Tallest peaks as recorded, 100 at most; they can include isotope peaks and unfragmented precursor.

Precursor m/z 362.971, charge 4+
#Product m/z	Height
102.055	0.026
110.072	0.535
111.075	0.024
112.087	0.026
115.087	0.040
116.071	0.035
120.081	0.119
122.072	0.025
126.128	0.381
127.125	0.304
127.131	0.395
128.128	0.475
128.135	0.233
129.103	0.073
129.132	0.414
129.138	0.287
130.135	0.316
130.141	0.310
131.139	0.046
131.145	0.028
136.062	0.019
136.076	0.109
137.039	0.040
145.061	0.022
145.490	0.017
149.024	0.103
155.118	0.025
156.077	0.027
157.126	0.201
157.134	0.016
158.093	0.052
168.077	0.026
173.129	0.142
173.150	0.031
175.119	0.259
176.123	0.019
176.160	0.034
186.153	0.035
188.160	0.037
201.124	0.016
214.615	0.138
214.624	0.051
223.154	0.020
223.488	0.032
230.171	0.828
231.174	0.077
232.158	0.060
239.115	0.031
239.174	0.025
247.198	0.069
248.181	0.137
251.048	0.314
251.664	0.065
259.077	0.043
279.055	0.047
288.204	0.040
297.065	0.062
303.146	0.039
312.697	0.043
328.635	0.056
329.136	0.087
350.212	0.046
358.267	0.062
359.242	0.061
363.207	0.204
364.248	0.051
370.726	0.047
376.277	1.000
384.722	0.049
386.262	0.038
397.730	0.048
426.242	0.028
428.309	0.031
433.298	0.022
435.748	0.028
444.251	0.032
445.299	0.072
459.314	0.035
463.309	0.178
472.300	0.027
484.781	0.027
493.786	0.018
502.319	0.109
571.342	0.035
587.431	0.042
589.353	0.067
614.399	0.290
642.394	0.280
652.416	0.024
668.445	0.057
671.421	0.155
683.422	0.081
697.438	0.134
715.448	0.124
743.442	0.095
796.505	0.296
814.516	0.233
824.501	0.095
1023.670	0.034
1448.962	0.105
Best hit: (+229.16)-KFHTVSGSK(+229.16)
How sure: 0.35
Could also be: K(+229.16)FHTVSGSK(+229.16) (0.25)
Explained peaks (best match): immonium H (110.072), immonium H M+1 (111.075), immonium F (120.081), reporter ion (126.128), reporter ion (127.125), reporter ion (127.131), reporter ion (128.128), reporter ion (128.135), reporter ion (129.132), reporter ion (129.138), reporter ion (130.135), reporter ion (130.141), reporter ion (131.139), reporter ion (131.145), y2-H2O++ (223.154), intact tag (230.171), intact tag M+1 (231.174), y2++ (232.158), y3-H2O++ (251.664), b3-H2O++ (312.697), b1 (358.267), y1 (376.277), y2-H2O (445.299), y2 (463.309), b7-H2O++ (484.781), b7++ (493.786), y3-H2O (502.319), y4-H2O (589.353), a3 (614.399), b3 (642.394), a4 (715.448), b4 (743.442), b5-H2O (824.501)

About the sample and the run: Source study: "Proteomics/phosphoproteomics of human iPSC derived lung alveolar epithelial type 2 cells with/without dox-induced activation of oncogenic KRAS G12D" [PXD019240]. This one is from Homo sapiens. Sample details: strain: iPSC line with NKX2-1 GFP and SFTPC tdTomato reporters; material: iPSC-derived alveolar epithelial type 2 cells; genotype: doxycycline-inducible KRAS G12D in AAVS1; extract: whole proteome; tmt mix: doxycycline vs vehicle. Enzymatic digestion was performed using trypsin. MS instrument: Q Exactive HF-X. Fragment peaks have been charge-reduced to 1+ wherever their charge could be determined.